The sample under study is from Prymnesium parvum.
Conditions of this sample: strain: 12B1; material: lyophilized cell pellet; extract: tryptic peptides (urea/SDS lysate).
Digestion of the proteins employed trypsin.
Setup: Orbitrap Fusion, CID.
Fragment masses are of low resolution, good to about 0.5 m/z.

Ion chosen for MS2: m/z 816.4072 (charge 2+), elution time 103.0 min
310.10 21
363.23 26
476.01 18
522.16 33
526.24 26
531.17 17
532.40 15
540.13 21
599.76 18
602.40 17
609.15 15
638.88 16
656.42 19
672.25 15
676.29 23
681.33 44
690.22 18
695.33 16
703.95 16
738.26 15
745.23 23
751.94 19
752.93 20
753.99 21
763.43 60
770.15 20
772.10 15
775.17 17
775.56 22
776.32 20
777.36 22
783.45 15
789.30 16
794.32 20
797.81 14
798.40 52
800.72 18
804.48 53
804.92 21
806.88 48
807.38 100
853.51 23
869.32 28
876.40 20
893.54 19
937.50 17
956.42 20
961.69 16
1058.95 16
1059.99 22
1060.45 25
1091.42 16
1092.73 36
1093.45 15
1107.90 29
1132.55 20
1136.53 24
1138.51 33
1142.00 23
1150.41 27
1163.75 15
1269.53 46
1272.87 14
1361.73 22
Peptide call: [Formyl]-NQPTASELSSIIESK 0.85
Modified residues: formylation on the N-terminus; Share of listed intensity explained: 36%; Protein match: ATP synthase subunit alpha (AB1Y20_004605, A0AB34IZR1); Taxon: Prymnesium parvum; Observed mass: 1630.800 Da
Fragment matches: 363.23 = y3; 522.16 = b5-H2O; 540.13 = b5; 609.15 = b6-H2O; 676.29 = y6; 681.33 = y13²⁺; 738.26 = b7-H2O; 763.43 = y7; 807.38 = precursor-H2O²⁺; 869.32 = b8; 876.40 = y8; 956.42 = b9; 1092.73 = y10; 1138.51 = b11-H2O; 1163.75 = y11; 1269.53 = b12; 1361.73 = y13